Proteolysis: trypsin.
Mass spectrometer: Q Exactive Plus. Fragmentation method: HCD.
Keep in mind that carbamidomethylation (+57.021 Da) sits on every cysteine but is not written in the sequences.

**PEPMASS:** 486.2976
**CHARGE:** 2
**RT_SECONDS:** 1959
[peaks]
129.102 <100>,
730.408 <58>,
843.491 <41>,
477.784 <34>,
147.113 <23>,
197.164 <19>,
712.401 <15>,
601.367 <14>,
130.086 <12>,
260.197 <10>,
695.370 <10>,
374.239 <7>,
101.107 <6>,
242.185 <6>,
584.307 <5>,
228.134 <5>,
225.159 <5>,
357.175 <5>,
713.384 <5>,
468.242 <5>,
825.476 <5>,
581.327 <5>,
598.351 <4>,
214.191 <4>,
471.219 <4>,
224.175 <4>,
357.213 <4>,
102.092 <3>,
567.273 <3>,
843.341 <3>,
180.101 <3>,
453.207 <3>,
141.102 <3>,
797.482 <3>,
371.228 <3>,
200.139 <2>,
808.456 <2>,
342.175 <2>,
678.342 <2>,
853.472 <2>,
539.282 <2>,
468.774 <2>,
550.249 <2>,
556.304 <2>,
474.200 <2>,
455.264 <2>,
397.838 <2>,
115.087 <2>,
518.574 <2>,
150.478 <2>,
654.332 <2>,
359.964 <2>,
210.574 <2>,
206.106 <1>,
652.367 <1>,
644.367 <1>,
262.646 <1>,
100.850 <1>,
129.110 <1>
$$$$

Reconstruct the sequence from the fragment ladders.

At charge 2+, a precursor m/z of 486.2976 gives a neutral mass of 970.581 Da.

y ions: C-terminus first, starting mass water plus a proton (19.018):
y1 147.113: +128.095 = K
y2 260.197: +113.084 = L/I
y3 374.239: +114.042 = N
y5 601.367: +227.128 = possibly A + R, or L/I + N, or Q + V (order not shown)
y6 730.408: +129.041 = E
y7 843.491: +113.083 = L/I
Gap between the last y ion and the whole peptide (MH+): 128.10 = K

In the b series, reading runs from the N-terminus and begins at a proton (1.007):
b2 242.185: +241.178 = possibly K + L/I (order not shown)
b3 371.228: +129.043 = E
b5 598.351: +227.123 = possibly A + R, or L/I + N, or Q + V (order not shown)
b6 712.401: +114.050 = N
b7 825.476: +113.075 = L/I
MH+ - H2O - last b ion: 128.10 = K

Putting the steps together: KLE(227.123 Da)NLK. This is not a full sequence. Mass does not tell L from I, so L stands for either.

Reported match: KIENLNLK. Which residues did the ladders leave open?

The gap of 227.123 is NL, calculated 227.127.
The peptide's calculated mass is 970.581 Da.

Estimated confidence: 99%
Fragment annotation: 101.11 = a1, 129.10 = y1-H2O, 130.09 = y1-NH3, 147.11 = y1, 200.14 = internal NL-CO, 214.19 = a2, 224.18 = b2-H2O, 225.16 = b2-NH3, 228.13 = internal NL, 242.19 = b2, 260.20 = y2, 342.18 = internal NLN, 357.18 = internal IEN, 357.21 = y3-NH3, 371.23 = b3, 374.24 = y3, 455.26 = internal NLNL, 468.24 = b4-NH3, 471.22 = internal ENLN, 477.78 = precursor-NH3^2, 581.33 = b5-NH3, 598.35 = b5, 601.37 = y5, 695.37 = b6-NH3, 712.40 = b6, 713.38 = y6-NH3, 730.41 = y6, 797.48 = a7, 808.46 = b7-NH3, 825.48 = b7, 843.49 = y7